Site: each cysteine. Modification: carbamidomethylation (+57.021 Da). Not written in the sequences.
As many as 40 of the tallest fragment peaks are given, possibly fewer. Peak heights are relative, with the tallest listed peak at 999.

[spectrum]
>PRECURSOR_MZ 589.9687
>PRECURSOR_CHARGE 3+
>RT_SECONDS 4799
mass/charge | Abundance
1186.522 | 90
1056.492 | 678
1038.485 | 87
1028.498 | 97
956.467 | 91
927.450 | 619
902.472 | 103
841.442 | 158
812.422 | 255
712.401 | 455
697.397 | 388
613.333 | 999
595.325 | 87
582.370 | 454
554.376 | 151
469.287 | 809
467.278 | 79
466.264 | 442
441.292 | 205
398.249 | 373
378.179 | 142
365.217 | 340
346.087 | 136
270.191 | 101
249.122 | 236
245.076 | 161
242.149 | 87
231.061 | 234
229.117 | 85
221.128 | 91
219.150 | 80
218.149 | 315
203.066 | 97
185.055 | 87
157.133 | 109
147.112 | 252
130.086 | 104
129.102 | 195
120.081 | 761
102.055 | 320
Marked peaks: 102.055 is E immonium, 120.081 is F immonium, 129.102 is y1-H2O, 130.086 is y1-NH3, 147.112 is y1, 203.066 is internal-DD-CO, 218.149 is y2, 221.128 is internal-FT-CO, 229.117 is internal-LD, 231.061 is internal-DD, 242.149 is internal-LQ, 245.076 is internal-DE, 249.122 is internal-FT, 270.191 is b2, 346.087 is internal-DDD, 365.217 is y3, 398.249 is b3, 441.292 is a4, 466.264 is y4, 469.287 is b4, 554.376 is a5, 582.370 is b5, 595.325 is y5-H2O, 613.333 is y5, 697.397 is b6, 712.401 is y6, 812.422 is b7, 841.442 is y7, 927.450 is b8, 956.467 is y8, 1028.498 is a9, 1038.485 is b9-H2O, 1056.492 is b9, 1186.522 is y10
Best candidate: RLQALDDDEVFTFAK, 99%
Mods: none; Precursor mass error: +0.2 ppm; Explained intensity: 94%; Cleavages seen: 13 of 14; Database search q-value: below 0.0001; Source protein: pyridoxal 5'-phosphate synthase (glutamine hydrolyzing) (AXG93_2590s1040, A0A176VQC0); Position in protein: 189-203; Neutral mass: 1766.884 Da

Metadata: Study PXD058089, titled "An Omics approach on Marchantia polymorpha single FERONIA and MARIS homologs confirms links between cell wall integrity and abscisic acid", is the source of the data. The material is from Marchantia polymorpha. Proteolysis: trypsin. Acquisition details: instrument Q Exactive Plus, fragmentation HCD.